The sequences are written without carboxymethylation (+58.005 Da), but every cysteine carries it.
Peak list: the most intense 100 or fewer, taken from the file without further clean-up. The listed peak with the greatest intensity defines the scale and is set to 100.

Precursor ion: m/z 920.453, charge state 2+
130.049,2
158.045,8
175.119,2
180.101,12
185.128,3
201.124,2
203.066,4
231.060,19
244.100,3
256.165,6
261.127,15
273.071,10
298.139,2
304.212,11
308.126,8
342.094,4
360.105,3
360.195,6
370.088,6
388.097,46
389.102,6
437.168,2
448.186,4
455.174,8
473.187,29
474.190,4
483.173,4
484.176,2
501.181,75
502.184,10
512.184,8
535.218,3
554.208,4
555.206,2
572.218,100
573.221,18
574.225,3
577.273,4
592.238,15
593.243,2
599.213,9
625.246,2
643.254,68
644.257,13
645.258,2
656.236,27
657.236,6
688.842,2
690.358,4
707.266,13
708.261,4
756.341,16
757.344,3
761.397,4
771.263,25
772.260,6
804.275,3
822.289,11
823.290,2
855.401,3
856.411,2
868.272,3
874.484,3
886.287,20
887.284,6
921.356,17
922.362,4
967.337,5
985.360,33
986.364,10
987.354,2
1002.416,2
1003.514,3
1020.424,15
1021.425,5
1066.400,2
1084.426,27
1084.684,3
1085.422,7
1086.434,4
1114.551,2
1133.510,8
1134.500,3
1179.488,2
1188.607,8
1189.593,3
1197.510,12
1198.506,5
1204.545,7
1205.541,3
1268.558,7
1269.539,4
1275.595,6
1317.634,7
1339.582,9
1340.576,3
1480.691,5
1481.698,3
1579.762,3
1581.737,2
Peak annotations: 175.119 = y1; 577.273 = y5; 690.358 = y6; 761.397 = y7; 874.484 = y8; 1003.514 = y9; 1188.607 = y11; 1317.634 = y12; 1480.691 = y13; 1579.762 = y14; 261.127 = b2; 360.195 = b3; 1114.551 = y10-17; 855.401 = y15-17^2+; 1133.510 = b10-17; 1481.698 = y13 isotope
Top candidate: LM[Oxidation]VYEGQELALGCLAR
Posterior probability: 90%
Runners-up: none
Modifications: oxidation on M2
Calculated mass: 1838.8907 Da
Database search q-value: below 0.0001

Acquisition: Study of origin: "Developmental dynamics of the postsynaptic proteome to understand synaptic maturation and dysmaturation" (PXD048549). Species in the dataset: Callithrix jacchus and Mus musculus. Experimental condition: health: normal; time: adult; extract: postsynaptic density fraction. Cleavage enzyme: trypsin. Spectra from Q Exactive HF-X, fragmentation method HCD.